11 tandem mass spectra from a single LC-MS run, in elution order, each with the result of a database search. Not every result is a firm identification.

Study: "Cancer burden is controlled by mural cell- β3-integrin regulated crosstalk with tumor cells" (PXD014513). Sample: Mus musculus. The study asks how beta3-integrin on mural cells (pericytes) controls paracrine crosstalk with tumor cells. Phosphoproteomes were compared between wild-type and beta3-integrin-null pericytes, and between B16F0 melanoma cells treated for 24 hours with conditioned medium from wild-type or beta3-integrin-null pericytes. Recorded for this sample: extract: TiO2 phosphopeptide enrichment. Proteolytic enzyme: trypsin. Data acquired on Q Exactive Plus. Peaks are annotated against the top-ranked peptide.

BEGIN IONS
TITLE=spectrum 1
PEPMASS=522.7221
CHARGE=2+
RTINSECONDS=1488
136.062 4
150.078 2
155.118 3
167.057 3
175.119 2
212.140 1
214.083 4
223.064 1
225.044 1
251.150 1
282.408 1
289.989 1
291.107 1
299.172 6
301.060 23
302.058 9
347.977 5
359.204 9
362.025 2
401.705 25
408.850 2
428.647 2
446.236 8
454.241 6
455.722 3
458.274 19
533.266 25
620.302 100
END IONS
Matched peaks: {"175.119": "y1", "359.204": "y3", "446.236": "y4", "533.266": "y5", "620.302": "y6", "401.705": "y8-H3PO4++", "214.083": "b3-H3PO4"}
Suggested sequence: SGS(ph)ISSSPSR
Confidence in the match: high
Close rivals: S(ph)GSISSSPSR, very low
Theoretical neutral mass: 1043.4285 Da; Intensity explained: 64%; Backbone bonds with an ion: 5 of 9; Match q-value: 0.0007

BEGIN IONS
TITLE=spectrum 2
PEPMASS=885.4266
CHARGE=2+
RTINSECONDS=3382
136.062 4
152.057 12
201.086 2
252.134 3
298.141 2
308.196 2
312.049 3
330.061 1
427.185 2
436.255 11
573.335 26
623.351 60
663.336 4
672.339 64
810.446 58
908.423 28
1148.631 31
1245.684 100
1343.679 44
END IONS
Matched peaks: {"573.335": "y5", "908.423": "y8", "1343.679": "y12", "672.339": "y12++", "298.141": "b3", "427.185": "b4", "810.446": "y8-H3PO4", "1148.631": "y11-H3PO4", "1245.684": "y12-H3PO4", "623.351": "y12-H3PO4++", "663.336": "y12-H2O++", "201.086": "internal AE", "308.196": "internal PPL", "436.255": "internal PPLQ"}
Suggested sequence: EPAEPPLQPAS(ph)PTLSR
Confidence in the match: high
Theoretical neutral mass: 1768.8397 Da; Intensity explained: 95%; Backbone bonds with an ion: 4 of 15; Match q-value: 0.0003

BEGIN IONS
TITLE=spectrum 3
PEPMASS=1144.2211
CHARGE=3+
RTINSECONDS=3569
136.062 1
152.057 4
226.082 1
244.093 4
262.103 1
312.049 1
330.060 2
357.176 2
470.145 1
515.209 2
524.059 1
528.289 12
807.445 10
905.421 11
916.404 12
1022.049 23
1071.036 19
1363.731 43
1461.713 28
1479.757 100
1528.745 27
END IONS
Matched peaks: {"528.289": "y5", "905.421": "y8", "1461.713": "y14", "1071.036": "y21++", "1528.745": "y31++", "262.103": "b3", "807.445": "y8-H3PO4", "1363.731": "y14-H3PO4", "1022.049": "y21-H3PO4++", "1479.757": "y31-H3PO4++", "244.093": "b3-H2O", "357.176": "b4-H2O", "515.209": "internal PSASGD"}
Suggested sequence: SSSLPSASGDSSNLPNAPATKPSIASTPLS(ph)PQAGR
Confidence in the match: low

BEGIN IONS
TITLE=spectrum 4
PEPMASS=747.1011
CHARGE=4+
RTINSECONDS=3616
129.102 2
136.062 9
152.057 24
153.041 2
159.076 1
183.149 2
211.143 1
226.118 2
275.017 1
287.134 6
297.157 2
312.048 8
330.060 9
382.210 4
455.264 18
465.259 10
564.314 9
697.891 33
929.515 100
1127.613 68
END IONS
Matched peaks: {"929.515": "y8", "465.259": "y8++", "1127.613": "y10", "564.314": "y10++", "159.076": "b2", "287.134": "b3", "129.102": "y1-H2O", "183.149": "internal PI-CO", "211.143": "internal PI", "226.118": "internal PQ", "297.157": "internal PQA"}
Suggested sequence: TGQAGSLSGS(ph)PKPFS(ph)PQAPTPIMTKPDK
Confidence in the match: very low
Close rivals: TGQAGS(ph)LSGSPKPFS(ph)PQAPTPIMTKPDK, very low; TGQAGSLS(ph)GSPKPFS(ph)PQAPTPIMTKPDK, very low

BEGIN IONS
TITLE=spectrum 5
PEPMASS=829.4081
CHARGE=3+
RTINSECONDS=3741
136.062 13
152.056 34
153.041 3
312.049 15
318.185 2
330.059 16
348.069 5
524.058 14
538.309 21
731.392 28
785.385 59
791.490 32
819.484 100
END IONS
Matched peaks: {"731.392": "y7", "538.309": "b5", "318.185": "b6++", "819.484": "b8", "785.385": "y16-H3PO4++", "791.490": "a8"}
Suggested sequence: RVPGQPLAPGSGS(ph)PC(cam)TLSPLTGEK
Confidence in the match: low
Close rivals: RVPGQPLAPGS(ph)GSPC(cam)TLSPLTGEK, very low

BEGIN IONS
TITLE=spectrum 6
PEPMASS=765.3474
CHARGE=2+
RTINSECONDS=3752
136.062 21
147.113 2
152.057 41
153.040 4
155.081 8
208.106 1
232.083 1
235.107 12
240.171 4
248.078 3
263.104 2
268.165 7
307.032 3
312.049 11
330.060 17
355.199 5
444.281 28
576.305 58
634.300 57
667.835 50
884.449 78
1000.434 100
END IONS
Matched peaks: {"147.113": "y1", "444.281": "y4", "1000.434": "y9", "634.300": "y12++", "263.104": "b2", "235.107": "a2", "268.165": "internal PGI", "355.199": "internal PGIS"}
Suggested sequence: DFPGISNTSS(ph)PTVK
Confidence in the match: low
Close rivals: DFPGISNTS(ph)SPTVK, very low; DFPGIS(ph)NTSSPTVK, very low; DFPGISNT(ph)SSPTVK, very low

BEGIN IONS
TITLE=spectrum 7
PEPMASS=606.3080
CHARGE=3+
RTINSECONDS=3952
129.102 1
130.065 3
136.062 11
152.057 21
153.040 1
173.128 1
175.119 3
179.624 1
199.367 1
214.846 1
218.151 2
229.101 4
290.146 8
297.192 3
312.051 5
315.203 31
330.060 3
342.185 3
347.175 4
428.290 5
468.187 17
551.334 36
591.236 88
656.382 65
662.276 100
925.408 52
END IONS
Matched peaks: {"218.151": "y2", "315.203": "y3", "428.290": "y4", "656.382": "y6", "468.187": "b9++", "129.102": "y1-H2O", "297.192": "y3-H2O", "342.185": "internal LPM"}
Suggested sequence: GSS(ph)PKPPGM(ox)ILPMIPAK
Confidence in the match: moderate
Close rivals: GS(ph)SPKPPGM(ox)ILPMIPAK, very low

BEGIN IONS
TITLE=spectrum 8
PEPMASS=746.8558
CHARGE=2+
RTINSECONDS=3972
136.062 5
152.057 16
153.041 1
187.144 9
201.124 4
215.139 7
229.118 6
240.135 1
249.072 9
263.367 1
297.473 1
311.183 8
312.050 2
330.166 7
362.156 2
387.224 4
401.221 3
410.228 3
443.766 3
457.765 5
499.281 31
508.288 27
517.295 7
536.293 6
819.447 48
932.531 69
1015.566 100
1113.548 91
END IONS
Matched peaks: {"249.072": "y2", "362.156": "y3", "311.183": "b3", "536.293": "b5", "819.447": "b8-H3PO4", "410.228": "b8-H3PO4++", "932.531": "b9-H3PO4", "1113.548": "b10-H2O", "517.295": "b10-H3PO4++", "187.144": "internal LT-CO", "201.124": "internal LD-CO", "215.139": "internal LT", "229.118": "internal LD", "330.166": "internal TLD"}
Suggested sequence: GPRPQTS(ph)LLTLDD
Confidence in the match: moderate
Close rivals: GPRPQT(ph)SLLTLDD, very low

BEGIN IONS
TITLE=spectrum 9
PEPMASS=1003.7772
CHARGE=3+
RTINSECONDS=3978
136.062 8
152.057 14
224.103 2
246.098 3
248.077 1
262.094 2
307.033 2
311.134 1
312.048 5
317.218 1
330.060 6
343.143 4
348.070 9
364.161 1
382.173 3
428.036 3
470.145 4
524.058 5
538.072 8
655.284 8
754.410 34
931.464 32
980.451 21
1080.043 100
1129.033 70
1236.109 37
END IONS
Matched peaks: {"317.218": "y3", "754.410": "y8", "980.451": "y22++", "1129.033": "y25++", "931.464": "y22-H3PO4++", "1080.043": "y25-H3PO4++", "1236.109": "y29-H3PO4++", "343.143": "b3-H3PO4", "655.284": "b7-H3PO4"}
Suggested sequence: C(cam)LS(ph)PGSAPSLGPDGGGGGSGLRAS(ph)PGPGELGK
Confidence in the match: low
Close rivals: C(cam)LS(ph)PGSAPSLGPDGGGGGS(ph)GLRASPGPGELGK, very low

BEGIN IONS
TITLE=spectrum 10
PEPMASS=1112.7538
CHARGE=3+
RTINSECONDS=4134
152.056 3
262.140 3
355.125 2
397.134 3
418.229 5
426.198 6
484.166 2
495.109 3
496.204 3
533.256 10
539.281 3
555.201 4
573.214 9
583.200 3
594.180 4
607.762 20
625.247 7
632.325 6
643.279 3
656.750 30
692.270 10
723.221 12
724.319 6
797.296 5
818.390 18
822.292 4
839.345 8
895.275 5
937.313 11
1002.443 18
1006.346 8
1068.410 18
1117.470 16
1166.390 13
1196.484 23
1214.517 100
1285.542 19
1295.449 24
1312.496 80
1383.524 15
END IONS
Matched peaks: {"262.140": "y2", "418.229": "y4", "533.256": "y5", "632.325": "y6", "818.390": "y8", "1312.496": "y12", "656.750": "y12++", "1383.524": "y13", "692.270": "y13++", "573.214": "b5", "1166.390": "b10", "1002.443": "y10-H3PO4", "1117.470": "y11-H3PO4", "1214.517": "y12-H3PO4", "607.762": "y12-H3PO4++", "1285.542": "y13-H3PO4", "643.279": "y13-H3PO4++", "355.125": "b3-H2O", "484.166": "b4-H2O", "555.201": "b5-H2O", "1068.410": "b10-H3PO4", "426.198": "internal QEAP", "495.109": "internal PDS(ph)D", "594.180": "internal PDS(ph)DV", "723.221": "internal PDS(ph)DVE"}
Suggested sequence: EDQEAPDS(ph)DVEVDSVEEAPDS(ph)DGEVDGVDK
Confidence in the match: moderate
Close rivals: EDQEAPDSDVEVDS(ph)VEEAPDS(ph)DGEVDGVDK, very low

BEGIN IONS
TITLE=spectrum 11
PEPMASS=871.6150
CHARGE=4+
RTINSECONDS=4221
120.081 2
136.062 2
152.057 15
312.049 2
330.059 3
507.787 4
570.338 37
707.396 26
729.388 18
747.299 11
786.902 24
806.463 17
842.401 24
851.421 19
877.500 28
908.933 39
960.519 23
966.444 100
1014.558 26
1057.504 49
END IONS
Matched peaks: {"570.338": "y5", "707.396": "y6", "806.463": "y7", "877.500": "y8", "1014.558": "y9", "507.787": "y9++", "729.388": "y13++", "786.902": "y14++", "851.421": "y15++", "908.933": "y16++", "966.444": "y17++", "1057.504": "y19-H3PO4++", "747.299": "b7-H3PO4", "120.081": "imm. F"}
Suggested sequence: GTFS(ph)DQELDAQS(ph)LDDEDDSLQHAVHPALNR
Confidence in the match: low
Close rivals: GT(ph)FSDQELDAQS(ph)LDDEDDSLQHAVHPALNR, very low